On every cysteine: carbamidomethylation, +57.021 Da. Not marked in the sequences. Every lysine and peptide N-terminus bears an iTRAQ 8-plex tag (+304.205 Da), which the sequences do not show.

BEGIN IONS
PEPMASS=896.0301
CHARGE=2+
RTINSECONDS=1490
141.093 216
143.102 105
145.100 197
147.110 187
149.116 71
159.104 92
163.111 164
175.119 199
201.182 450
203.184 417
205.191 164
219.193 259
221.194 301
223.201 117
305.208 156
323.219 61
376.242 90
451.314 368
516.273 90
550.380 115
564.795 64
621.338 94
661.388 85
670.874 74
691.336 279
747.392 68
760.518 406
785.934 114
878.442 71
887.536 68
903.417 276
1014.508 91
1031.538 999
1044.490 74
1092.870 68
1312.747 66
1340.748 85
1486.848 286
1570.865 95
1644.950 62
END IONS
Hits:
- AERPSADPIVK (0.99)
PTMs: only the fixed ones
Formula: C65[13C]14H135N21[15N]2O23
Error: -3.1 ppm
Share of listed intensity explained: 38%
Bond coverage: 6 of 10
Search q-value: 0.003
From protein: Xanthine dehydrogenase (C7M84_013571, A0A3R7NW33)
Location: 901-911
Taxon: Penaeus vannamei
Precursor neutral mass: 1790.046 Da
Specificity: one end was not made by the enzyme
Peak labels:
- 305.21: cleaved tag
- 376.24: b1
- 451.31: y1
- 516.27: b7++
- 550.38: y2
- 564.80: b8++
- 621.34: b9++
- 661.39: b3
- 670.87: b10++
- 760.52: y4
- 1014.51: b7-NH3
- 1031.54: b7
- 1312.75: a10
- 1340.75: b10

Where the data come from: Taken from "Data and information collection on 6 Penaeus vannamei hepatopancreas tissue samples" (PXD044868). The sample material stems from Penaeus vannamei. Recorded for this sample: material: hepatopancreas; treatment: white spot syndrome virus infection; time: 12 h post infection. For digestion, trypsin was used. Instrument | Q Exactive HF.